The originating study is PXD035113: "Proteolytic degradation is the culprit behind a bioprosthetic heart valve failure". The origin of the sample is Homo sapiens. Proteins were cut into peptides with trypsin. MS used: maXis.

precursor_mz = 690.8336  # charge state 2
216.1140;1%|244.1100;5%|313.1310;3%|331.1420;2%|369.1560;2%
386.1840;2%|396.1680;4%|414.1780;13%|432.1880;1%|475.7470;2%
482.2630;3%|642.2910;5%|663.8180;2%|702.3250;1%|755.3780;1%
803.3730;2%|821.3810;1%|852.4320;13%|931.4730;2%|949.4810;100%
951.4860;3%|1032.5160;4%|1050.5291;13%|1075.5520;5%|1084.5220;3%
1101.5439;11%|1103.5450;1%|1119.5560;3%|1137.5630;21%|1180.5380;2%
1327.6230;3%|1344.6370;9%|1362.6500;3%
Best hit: GWSTPPIC[+57.0215]SFTK
Confidence: 0.99
Modified residues: carbamidomethylation on C8
Formula: C63H93N15O18S
Calculated mass: 1379.6544 Da
Precursor error: -1.2 ppm
Matched intensity: 79%
Cleavages seen: 7 of 11
From protein: Complement factor H-related protein 5 (CFHR5, Q9BXR6)
Position in protein: 133-144
Taxon: Homo sapiens
Measured neutral mass: 1379.653 Da
Stretches of unproven order: G1-W2, S9-K12
Ion assignments: 949.4810 y8; 1137.5630 y10; 1050.5291 y9; 852.4320 y7; 414.1780 b4-H2O; 244.1100 b2; 642.2910 y5; 1032.5160 y9-H2O; 1119.5560 y10-H2O; 313.1310 b3-H2O; 482.2630 y4; 331.1420 b3; 931.4730 y8-H2O; 216.1140 a2; 432.1880 b4; 702.3250 int. PPIC[+57.0215]SF; 755.3780 y6